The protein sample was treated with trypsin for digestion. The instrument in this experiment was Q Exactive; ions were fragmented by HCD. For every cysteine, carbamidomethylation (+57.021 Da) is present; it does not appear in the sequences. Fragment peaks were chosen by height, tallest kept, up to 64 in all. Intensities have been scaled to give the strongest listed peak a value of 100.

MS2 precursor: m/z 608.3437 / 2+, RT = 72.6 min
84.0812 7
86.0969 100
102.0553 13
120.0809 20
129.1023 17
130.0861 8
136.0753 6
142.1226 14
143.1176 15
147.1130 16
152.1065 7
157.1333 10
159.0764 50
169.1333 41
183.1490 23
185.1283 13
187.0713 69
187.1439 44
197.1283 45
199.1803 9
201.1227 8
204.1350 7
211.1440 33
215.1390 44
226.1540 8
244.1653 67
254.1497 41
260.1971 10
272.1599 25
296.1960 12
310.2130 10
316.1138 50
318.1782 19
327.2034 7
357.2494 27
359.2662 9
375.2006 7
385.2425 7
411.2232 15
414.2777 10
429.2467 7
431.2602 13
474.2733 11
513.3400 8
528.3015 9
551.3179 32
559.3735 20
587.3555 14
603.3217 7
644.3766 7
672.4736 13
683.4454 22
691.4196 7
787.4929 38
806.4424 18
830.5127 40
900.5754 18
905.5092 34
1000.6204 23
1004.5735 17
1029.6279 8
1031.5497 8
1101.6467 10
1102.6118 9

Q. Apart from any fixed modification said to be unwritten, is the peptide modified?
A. No.

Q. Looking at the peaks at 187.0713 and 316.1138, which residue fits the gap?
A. Observed difference: 129.0425. Matching residue: glutamate (E). Residue mass: 129.0426.

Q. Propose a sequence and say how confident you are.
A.
1. DAEIDLSLVIK, 99%

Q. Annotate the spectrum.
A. immonium K-NH3 (84.0812) | immonium L/I (86.0969) | immonium E (102.0553) | y1-H2O (129.1023) | y1-NH3 (130.0861) | y1 (147.1130) | a2 (159.0764) | b2 (187.0713) | y2 (260.1971) | b3 (316.1138) | y3 (359.2662) | y7-H2O^2 (385.2425) | y6 (672.4736) | y7 (787.4929) | y8 (900.5754) | y9 (1029.6279)
Probably mixed in: LTGIFGLVGIPK, 2+, precursor 607.88. Ions: b2 (215.1390) | y2 (244.1653) | b3 (272.1599) | y3 (357.2494) | y5 (513.3400) | y7 (683.4454) | y8 (830.5127) | y10 (1000.6204)